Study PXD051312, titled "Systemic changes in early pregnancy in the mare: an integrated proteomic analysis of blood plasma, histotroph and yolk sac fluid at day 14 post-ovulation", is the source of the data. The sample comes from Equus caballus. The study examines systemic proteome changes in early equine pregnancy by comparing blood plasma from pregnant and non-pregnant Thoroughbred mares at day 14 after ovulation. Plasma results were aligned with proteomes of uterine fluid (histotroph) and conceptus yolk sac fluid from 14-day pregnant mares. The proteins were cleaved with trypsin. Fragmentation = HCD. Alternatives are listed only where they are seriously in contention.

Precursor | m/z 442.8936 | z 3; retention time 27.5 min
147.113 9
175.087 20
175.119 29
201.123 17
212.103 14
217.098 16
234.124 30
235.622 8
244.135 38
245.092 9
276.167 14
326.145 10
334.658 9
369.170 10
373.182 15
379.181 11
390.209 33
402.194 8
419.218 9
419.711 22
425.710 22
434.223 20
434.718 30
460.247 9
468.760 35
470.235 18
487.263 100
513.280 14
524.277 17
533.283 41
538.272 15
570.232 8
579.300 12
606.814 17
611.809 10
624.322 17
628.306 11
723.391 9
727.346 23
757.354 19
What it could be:
1) NFEGRVHPNTR, near certain
Precursor error: +0.1 ppm | Bonds covered: 9 of 10 | Protein's organism: Equus caballus | Precursor neutral mass: 1325.659 Da | Order taken from the database: G4-R5
Interpreted peaks:
147.113 9 ?
175.087 20 ?
175.119 29 y1
201.123 17 ?
212.103 14 internal PN
217.098 16 ?
234.124 30 a2
235.622 8 y4-NH3²⁺
244.135 38 y4²⁺
245.092 9 b2-NH3
276.167 14 y2
326.145 10 ?
334.658 9 ?
369.170 10 ?
373.182 15 y3-NH3
379.181 11 ?
390.209 33 y3
402.194 8 ?
419.218 9 ?
419.711 22 ?
425.710 22 ?
434.223 20 ?
434.718 30 ?
460.247 9 y8-NH3²⁺
468.760 35 y8²⁺
470.235 18 y4-NH3
487.263 100 y4
513.280 14 ?
524.277 17 y9-H2O²⁺
533.283 41 y9²⁺
538.272 15 ?
570.232 8 ?
579.300 12 ?
606.814 17 y10²⁺
611.809 10 ?
624.322 17 y5
628.306 11 ?
723.391 9 y6
727.346 23 ?
757.354 19 ?